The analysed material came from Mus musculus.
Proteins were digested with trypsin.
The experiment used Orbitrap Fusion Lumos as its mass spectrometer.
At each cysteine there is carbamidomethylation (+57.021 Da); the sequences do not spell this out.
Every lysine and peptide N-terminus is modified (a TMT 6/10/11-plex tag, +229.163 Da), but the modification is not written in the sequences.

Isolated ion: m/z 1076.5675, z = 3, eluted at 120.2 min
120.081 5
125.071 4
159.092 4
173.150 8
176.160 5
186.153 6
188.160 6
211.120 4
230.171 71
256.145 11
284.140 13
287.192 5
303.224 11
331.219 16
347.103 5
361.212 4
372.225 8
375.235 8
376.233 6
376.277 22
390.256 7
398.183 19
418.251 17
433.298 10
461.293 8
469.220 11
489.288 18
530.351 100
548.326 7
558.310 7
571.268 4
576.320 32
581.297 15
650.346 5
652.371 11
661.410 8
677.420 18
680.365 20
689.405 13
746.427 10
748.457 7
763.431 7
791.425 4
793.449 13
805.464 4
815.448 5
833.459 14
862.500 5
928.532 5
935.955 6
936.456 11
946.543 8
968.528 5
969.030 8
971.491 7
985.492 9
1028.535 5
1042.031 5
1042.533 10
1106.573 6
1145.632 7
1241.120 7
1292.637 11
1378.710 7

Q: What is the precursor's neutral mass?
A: M = (m/z − 1.00728) × 3 = 3226.681 Da.

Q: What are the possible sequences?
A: TSASIGSLCADARMYGVLPWNAFPGK (prob. 99%)

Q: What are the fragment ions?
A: {"120.081": "imm. F", "159.092": "imm. W", "230.171": "tag ion", "256.145": "int. PW-CO", "284.140": "int. PW", "303.224": "a1", "331.219": "b1", "347.103": "int. CAD", "376.277": "y1", "390.256": "a2", "398.183": "int. PWN", "418.251": "b2", "433.298": "y2", "461.293": "a3", "469.220": "int. PWNA", "489.288": "b3", "530.351": "y3", "548.326": "a4", "558.310": "b4-H2O", "576.320": "b4", "661.410": "a5", "677.420": "y4", "689.405": "b5", "746.427": "b6", "748.457": "y5", "805.464": "a7", "815.448": "b7-H2O", "833.459": "b7", "862.500": "y6", "928.532": "b8-H2O", "935.955": "b16^2", "936.456": "b16^2 iso1", "946.543": "b8", "968.528": "y15^2", "969.030": "y15^2 iso1", "985.492": "b17^2", "1042.031": "b18^2", "1042.533": "b18^2 iso1", "1106.573": "b9", "1145.632": "y8", "1292.637": "b11"}

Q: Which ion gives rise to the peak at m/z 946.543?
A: m/z 946.543 = b8; the first 8 residues (TSASIGSL), charge 1+.